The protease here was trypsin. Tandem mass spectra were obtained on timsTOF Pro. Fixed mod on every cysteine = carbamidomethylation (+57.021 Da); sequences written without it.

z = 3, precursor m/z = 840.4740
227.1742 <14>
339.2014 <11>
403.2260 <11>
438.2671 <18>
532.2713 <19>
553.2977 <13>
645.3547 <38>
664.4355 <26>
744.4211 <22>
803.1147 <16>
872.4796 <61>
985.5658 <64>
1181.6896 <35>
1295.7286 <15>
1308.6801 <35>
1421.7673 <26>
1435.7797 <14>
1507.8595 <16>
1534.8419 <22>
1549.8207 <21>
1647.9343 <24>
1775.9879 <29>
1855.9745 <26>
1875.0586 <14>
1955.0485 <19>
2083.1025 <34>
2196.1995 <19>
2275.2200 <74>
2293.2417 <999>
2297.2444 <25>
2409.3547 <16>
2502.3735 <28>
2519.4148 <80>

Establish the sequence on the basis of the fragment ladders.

With m/z 840.4740 and charge 3+, the precursor has a neutral mass of 2518.400 Da.

y fragments, read from the C-terminus, starting with one water and one proton (19.018):
y? 403.2260: +384.2082 = an unread stretch
y? 532.2713: +129.0453 = E
y? 645.3547: +113.0834 = L/I
y? 744.4211: +99.0664 = V
y? 872.4796: +128.0585 = Q
y? 985.5658: +113.0862 = L/I
y? 1181.6896: +196.1238 = a gap that could be P + V
y? 1295.7286: +114.0390 = N
y? 1855.9745: +560.2459 = an unread stretch
y? 1955.0485: +99.0740 = V
y? 2083.1025: +128.0540 = Q
y? 2196.1995: +113.0970 = L/I
y? 2293.2417: +97.0422 = P
Delta mass, final y ion to intact peptide (MH+): 226.17 = maybe L/I + L/I

The b series goes from the N-terminus, and its starting value is a proton (1.007):
b2 227.1742: +226.1669 = maybe L/I + L/I
b? 664.4355: +437.2613 = an unread stretch
b? 1435.7797: +771.3442 = an unread stretch
b? 1534.8419: +99.0622 = V
b? 1647.9343: +113.0924 = L/I
b? 1775.9879: +128.0536 = Q
b? 1875.0586: +99.0707 = V

b 1435.7797 plus y 1181.6896 differs from the neutral mass plus two protons by 97.05 = P

These singly charged ions give only part of the sequence: [226.1669 Da]PLQV[560.2459 Da]NPVLQVLE[384.2082 Da]. L is written for L/I.

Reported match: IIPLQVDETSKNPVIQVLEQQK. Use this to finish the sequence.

- II: calculated 226.168, observed 226.1669
- DETSK: calculated 560.244, observed 560.2459
- QQK: calculated 384.212, observed 384.2082
Peptide mass: 2518.401 Da (calculated).

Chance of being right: 99%
Fragment annotation: 403.23 y3+ | 532.27 y4+ | 645.35 y5+ | 744.42 y6+ | 872.48 y7+ | 985.57 y8+ | 1181.69 y10+ | 1295.73 y11+ | 1855.97 y16+ | 1955.05 y17+ | 2083.10 y18+ | 2196.20 y19+ | 2293.24 y20+ | 227.17 b2+ | 664.44 b6+ | 1435.78 b13+ | 1534.84 b14+ | 1647.93 b15+ | 1775.99 b16+ | 1875.06 b17+ | 2275.22 y20-H2O+ | 2519.41 precursor+ | 339.20 int(PLQ) | 438.27 int(PLQV) | 553.30 int(PLQVD)